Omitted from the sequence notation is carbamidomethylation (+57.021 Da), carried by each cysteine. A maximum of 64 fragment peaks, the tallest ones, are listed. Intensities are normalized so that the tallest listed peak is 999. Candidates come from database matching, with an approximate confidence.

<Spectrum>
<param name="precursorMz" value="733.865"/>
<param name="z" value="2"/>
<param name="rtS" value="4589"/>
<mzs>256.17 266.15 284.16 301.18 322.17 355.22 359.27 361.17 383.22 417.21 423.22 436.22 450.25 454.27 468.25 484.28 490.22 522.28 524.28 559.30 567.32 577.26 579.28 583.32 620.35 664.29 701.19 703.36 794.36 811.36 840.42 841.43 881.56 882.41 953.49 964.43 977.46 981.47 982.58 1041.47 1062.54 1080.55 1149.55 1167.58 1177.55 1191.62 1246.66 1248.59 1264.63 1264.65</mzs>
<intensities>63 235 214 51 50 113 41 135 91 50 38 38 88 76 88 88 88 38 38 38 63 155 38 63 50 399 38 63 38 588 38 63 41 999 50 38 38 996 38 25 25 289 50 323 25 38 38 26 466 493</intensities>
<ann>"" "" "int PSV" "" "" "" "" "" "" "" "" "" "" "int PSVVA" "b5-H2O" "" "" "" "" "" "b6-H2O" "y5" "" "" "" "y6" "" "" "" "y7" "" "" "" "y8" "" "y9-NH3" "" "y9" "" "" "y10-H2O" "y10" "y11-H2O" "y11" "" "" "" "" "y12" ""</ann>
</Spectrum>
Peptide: TTPSVVAFSSEGER (prob. 0.99)
PTMs: none; Calculated mass: 1465.7049 Da; Bonds covered: 8 of 13; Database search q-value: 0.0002; Observed mass: 1465.715 Da; Residues the ladder does not order: S10-R14

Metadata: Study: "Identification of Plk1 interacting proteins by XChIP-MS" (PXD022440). Derived from Xenopus laevis. Protease used: trypsin. MS/MS acquired on TripleTOF 4600.